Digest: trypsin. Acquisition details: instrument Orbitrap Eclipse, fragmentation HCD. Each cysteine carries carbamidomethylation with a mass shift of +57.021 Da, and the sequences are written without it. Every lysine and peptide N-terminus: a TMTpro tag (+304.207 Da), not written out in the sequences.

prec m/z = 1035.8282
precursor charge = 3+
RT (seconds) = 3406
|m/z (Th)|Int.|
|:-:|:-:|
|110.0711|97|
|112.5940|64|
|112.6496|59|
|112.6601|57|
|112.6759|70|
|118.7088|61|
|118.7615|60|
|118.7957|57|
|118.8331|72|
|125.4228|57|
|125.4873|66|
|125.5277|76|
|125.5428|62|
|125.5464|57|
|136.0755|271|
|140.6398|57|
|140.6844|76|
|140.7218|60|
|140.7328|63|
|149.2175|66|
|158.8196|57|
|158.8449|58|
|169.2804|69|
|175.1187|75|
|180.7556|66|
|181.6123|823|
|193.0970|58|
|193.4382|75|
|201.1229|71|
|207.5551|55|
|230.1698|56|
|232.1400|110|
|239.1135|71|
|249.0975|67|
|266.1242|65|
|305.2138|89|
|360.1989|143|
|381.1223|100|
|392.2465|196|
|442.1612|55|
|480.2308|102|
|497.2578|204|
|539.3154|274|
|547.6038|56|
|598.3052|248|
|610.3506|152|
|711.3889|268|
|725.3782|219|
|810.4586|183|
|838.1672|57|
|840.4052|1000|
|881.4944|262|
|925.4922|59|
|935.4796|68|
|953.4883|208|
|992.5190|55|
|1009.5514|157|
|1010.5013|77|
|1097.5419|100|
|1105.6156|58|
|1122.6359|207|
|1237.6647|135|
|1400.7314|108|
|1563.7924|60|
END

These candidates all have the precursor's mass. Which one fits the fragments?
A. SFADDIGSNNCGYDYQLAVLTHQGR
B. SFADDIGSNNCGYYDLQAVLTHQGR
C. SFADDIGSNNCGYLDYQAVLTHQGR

The answer is B, SFADDIGSNNCGYYDLQAVLTHQGR. In terms of matched b and y ions, the counts are 19 for A, 21 for B and 19 for C.

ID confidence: 99%
Peak identities: 175.1187 = y1, 232.1400 = y2, 360.1989 = y3, 497.2578 = y4, 598.3052 = y5, 711.3889 = y6, 810.4586 = y7, 881.4944 = y8, 1009.5514 = y9, 1122.6359 = y10, 1237.6647 = y11, 1400.7314 = y12, 1563.7924 = y13, 392.2465 = b1, 539.3154 = b2, 610.3506 = b3, 725.3782 = b4, 840.4052 = b5, 953.4883 = b6, 1010.5013 = b7, 1097.5419 = b8, 480.2308 = y4-NH3, 1105.6156 = y10-NH3, 935.4796 = b6-H2O, 925.4922 = a6, 239.1135 = internal-TH, 266.1242 = internal-HQ, 381.1223 = internal-CGY, 442.1612 = internal-YYD, 110.0711 = imm(H), 136.0755 = imm(Y), 305.2138 = tag ion